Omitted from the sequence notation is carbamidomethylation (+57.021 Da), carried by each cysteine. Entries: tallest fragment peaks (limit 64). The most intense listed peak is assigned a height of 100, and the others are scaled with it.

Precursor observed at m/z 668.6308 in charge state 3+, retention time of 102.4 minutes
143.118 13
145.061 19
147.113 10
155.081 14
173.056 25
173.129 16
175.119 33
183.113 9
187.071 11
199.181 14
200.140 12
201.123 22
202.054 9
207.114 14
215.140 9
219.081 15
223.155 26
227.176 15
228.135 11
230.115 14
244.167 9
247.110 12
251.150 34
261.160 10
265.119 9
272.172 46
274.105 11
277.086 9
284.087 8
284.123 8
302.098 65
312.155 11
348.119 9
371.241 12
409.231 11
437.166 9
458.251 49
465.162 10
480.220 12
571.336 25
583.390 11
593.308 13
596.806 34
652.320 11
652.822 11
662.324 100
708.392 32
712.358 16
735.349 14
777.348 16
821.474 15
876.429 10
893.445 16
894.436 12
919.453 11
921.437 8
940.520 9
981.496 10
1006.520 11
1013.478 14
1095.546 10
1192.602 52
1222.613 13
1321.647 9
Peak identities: a2 = 145.06; b2 = 173.06; y1 = 175.12; internal GE = 187.07; internal AM[+15.9949] = 219.08; internal LH-CO = 223.16; internal LH = 251.15; y2 = 272.17; a3 = 274.11; internal M[+15.9949]E = 277.09; b3-H2O = 284.09; b3 = 302.10; internal AM[+15.9949]E = 348.12; a4 = 437.17; y3 = 458.25; b4 = 465.16; y4 = 571.34; y9++ = 596.81; y10-H2O++ = 652.32; y10-H2O++ M+1 = 652.82; y5 = 708.39; y6 = 821.47; y8 = 1095.55; y9 = 1192.60; y10 = 1321.65
Match: N[+0.9840]GEYAM[+15.9949]EPNCLHIWPR (confident, 98%)
Formula: C87H126N24O27S2
Calculated mass: 2002.8666 Da
Error: +2.0 ppm
Explained intensity: 51%
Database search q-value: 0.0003
Protein match: Kynurenine 3-monooxygenase (Kmo, O88867)
Protein's organism: Rattus norvegicus
Observed mass: 2002.871 Da

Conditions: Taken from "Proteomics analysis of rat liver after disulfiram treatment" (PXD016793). Sample origin: Rattus norvegicus. Sample conditions: strain: Sprague-Dawley; material: liver; treatment: disulfiram; dose: 100 mg/kg body weight; medium: standard diet; time: 12 weeks. Peptides were generated by digestion with trypsin. The peptide ions were fragmented by HCD; the mass spectrometer was Q Exactive.